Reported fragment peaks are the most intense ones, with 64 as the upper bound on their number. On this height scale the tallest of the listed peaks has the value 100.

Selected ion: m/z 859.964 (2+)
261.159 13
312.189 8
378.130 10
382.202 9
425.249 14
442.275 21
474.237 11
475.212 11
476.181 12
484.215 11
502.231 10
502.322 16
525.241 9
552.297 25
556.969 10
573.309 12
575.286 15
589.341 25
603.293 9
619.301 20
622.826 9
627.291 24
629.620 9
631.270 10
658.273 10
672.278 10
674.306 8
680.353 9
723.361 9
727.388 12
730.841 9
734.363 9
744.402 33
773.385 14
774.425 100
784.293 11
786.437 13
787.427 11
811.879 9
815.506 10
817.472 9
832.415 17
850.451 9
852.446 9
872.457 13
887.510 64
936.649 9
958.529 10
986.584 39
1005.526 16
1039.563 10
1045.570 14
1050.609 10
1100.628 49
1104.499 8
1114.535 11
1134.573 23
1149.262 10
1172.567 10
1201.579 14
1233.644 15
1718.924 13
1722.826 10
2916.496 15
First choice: LFDGSVNVLGQFPAVR
Reliability: high
Modifications: none
Monoisotopic mass: 1717.9152 Da
Intensity explained: 38%
Bonds covered: 7 of 15
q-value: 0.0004
From protein: Collagen alpha-3(VI) chain (Col6a3, E9PWQ3)
Neutral mass: 1717.913 Da
Specificity: one end was not made by the enzyme
Order not shown by the fragments: L1-F2, D3-V6, G10-Q11, P13-R16
Interpreted peaks:
261.159 13 b2
312.189 8 ?
378.130 10 ?
382.202 9 ?
425.249 14 y4-NH3
442.275 21 y4
474.237 11 ?
475.212 11 ?
476.181 12 ?
484.215 11 ?
502.231 10 b5-H2O
502.322 16 ?
525.241 9 ?
552.297 25 ?
556.969 10 ?
573.309 12 ?
575.286 15 ?
589.341 25 y5
603.293 9 ?
619.301 20 b6
622.826 9 ?
627.291 24 ?
629.620 9 ?
631.270 10 ?
658.273 10 ?
672.278 10 ?
674.306 8 ?
680.353 9 ?
723.361 9 ?
727.388 12 ?
730.841 9 ?
734.363 9 ?
744.402 33 ?
773.385 14 ?
774.425 100 y7
784.293 11 ?
786.437 13 ?
787.427 11 ?
811.879 9 ?
815.506 10 ?
817.472 9 ?
832.415 17 b8
850.451 9 ?
852.446 9 ?
872.457 13 ?
887.510 64 y8
936.649 9 ?
958.529 10 ?
986.584 39 y9
1005.526 16 ?
1039.563 10 ?
1045.570 14 ?
1050.609 10 ?
1100.628 49 y10
1104.499 8 ?
1114.535 11 ?
1134.573 23 ?
1149.262 10 ?
1172.567 10 ?
1201.579 14 ?
1233.644 15 ?
1718.924 13 precursor
1722.826 10 ?
2916.496 15 ?

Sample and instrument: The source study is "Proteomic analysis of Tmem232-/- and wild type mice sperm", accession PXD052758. organism=Mus musculus. Recorded for this sample: material: sperm from caudal epididymis; time: 8 weeks old; multiplexed genotypes: Tmem232 knockout and wild type. The proteins were cleaved with trypsin. The mass spectrometer used for acquisition was timsTOF Pro. Fragment m/z values are singly charged equivalents where a charge could be assigned, and as recorded otherwise.